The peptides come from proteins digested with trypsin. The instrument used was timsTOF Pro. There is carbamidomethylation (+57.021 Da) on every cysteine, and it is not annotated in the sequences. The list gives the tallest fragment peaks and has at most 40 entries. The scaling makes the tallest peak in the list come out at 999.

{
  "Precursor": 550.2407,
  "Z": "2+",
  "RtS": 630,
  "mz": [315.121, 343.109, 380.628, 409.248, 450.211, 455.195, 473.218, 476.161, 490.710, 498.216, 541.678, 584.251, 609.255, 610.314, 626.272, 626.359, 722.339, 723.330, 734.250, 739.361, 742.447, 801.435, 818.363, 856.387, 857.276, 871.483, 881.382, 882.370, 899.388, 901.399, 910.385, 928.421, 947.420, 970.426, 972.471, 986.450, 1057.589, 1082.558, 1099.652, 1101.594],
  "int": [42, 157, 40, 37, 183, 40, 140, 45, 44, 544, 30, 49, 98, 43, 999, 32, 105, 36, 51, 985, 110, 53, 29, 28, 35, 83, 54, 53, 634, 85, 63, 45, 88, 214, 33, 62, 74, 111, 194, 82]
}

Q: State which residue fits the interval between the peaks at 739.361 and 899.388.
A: It works out to 160.027, which fits cysteine (C) with carbamidomethylation (residue mass 160.031).

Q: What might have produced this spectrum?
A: EACLQCYR
How sure: 99%

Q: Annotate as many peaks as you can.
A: b_3-H2O = 343.109, internal ACLQ = 473.218, y_3 = 498.216, b_5-H2O = 584.251, y_4-NH3 = 609.255, y_4 = 626.272, y_5-NH3 = 722.339, y_5 = 739.361, y_6-NH3 = 882.370, y_6 = 899.388, y_7 = 970.426

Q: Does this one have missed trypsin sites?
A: No, none.